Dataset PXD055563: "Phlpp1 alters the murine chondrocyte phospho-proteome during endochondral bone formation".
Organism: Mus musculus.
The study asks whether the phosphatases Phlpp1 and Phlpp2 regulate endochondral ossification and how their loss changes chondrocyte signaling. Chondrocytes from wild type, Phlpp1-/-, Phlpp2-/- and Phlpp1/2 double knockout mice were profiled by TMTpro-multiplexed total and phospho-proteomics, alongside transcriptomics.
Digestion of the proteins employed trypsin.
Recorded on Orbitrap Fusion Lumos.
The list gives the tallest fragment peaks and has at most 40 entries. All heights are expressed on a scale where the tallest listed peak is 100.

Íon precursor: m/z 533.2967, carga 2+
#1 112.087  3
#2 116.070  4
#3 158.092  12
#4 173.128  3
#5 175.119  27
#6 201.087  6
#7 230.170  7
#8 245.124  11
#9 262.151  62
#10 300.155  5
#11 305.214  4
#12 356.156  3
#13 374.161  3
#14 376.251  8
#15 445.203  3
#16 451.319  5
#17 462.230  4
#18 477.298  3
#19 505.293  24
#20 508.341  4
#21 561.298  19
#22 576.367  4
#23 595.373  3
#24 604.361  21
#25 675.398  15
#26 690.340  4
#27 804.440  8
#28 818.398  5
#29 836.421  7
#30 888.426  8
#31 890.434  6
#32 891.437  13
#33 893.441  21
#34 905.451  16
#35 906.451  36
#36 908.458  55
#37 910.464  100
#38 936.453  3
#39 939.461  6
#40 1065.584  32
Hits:
1. [TMTpro]-AEVAESR (confidence 99%)
Calculated mass: 1064.5787 Da; Intensity explained: 46%; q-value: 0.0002; Stretches of unproven order: none
Peak annotations: 112.087 is immonium R-17; 158.092 is y1-17; 175.119 is y1; 245.124 is y2-17; 262.151 is y2; 300.155 is EVA internal; 305.214 is intact tag; 376.251 is b1; 445.203 is y4-17; 462.230 is y4; 477.298 is a2; 505.293 is b2; 561.298 is y5; 576.367 is a3; 604.361 is b3; 675.398 is b4; 690.340 is y6; 804.440 is b5; 1065.584 is p